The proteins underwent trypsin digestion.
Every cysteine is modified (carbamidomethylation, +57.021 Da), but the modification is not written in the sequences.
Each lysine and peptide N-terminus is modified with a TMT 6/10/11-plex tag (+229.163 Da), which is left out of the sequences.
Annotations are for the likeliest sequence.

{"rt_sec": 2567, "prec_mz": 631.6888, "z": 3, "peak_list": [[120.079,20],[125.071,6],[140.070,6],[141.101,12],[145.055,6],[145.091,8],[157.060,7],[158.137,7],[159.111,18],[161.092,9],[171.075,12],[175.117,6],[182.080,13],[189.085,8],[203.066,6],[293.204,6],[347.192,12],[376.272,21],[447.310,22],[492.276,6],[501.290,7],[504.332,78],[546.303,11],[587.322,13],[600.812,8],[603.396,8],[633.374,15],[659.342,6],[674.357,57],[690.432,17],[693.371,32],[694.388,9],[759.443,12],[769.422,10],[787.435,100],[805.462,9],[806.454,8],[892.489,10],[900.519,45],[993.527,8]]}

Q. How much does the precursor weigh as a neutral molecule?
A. Take the m/z, subtract 1.00728, multiply what remains by 3, and you get 1892.045 Da.

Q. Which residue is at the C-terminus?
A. Lysine [K].

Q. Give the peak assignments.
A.
m/z 376.272: y1+ +K
m/z 447.310: y2+ +A
m/z 504.332: y3+ +G
m/z 603.396: y4+ +V
m/z 690.432: y5+ +S
m/z 805.462: y6+ +D
m/z 892.489: y7+ +S
m/z 993.527: y8+ +T
m/z 587.322: b3+ +ELD
m/z 674.357: b4+ +S
m/z 787.435: b5+ +I
m/z 900.519: b6+ +I
m/z 769.422: b5-H2O+
m/z 759.443: a5+
m/z 161.092: internal TS-CO
m/z 171.075: internal TS-H2O
m/z 189.085: internal TS
m/z 203.066: internal DS

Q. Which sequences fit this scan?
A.
- ELDSIITSDSVGAK, probability 99%

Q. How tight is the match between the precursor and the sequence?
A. Against the calculated m/z of 631.6909, the error is -3.3 ppm.

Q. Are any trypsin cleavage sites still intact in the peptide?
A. No missed sites.

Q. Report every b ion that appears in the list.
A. b3, b4, b5 and b6.

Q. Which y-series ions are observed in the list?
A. y1, y2, y3, y4, y5, y6, y7 and y8.